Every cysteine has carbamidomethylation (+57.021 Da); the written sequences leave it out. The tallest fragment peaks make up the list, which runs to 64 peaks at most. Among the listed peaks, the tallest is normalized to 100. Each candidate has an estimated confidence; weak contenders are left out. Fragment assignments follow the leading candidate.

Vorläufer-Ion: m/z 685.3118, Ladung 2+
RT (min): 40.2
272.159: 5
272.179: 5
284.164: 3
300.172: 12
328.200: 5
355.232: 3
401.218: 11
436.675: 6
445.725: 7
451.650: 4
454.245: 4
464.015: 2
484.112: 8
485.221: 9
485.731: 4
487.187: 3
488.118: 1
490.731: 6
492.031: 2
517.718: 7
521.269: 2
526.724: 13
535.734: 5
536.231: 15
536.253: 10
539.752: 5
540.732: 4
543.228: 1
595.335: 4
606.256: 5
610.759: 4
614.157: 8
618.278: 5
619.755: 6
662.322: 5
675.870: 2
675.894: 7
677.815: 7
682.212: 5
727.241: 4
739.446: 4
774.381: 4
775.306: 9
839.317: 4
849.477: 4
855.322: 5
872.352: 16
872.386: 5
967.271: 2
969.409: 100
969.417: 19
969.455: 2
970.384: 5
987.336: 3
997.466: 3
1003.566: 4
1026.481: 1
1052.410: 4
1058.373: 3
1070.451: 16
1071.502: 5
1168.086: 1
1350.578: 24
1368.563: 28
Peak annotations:
775.31,y5
872.35,y6
436.68,y6(2+)
969.41,y7
1070.45,y8
535.73,y8(2+)
300.17,b2
401.22,b3
595.34,b5
619.76,b9(2+)
855.32,y6-NH3
526.72,y8-H2O(2+)
610.76,b9-H2O(2+)
272.18,a2
682.21,int(PPEDY[Phospho])
First choice: LWTPPEDY[Phospho]RL (very high)
Mods: phosphorylation on Y8
Elemental formula: C61H89N14O20P
Precursor mass error: -1.8 ppm
Explained intensity: 44%
Bond coverage: 5 of 9
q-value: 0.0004
Protein match: Large ribosomal subunit protein uL13m (MRPL13, Q9BYD1)
Location: 169-178
Order not fixed by the main ion series: L1-W2, E6-R9

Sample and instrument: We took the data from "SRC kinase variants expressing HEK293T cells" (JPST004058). This one is from Homo sapiens. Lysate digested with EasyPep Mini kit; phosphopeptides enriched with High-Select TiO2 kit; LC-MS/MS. The sample: strain: HEK293T; material: cell lysate; extract: TiO2 phosphopeptide enrichment. Protease for the digest: trypsin.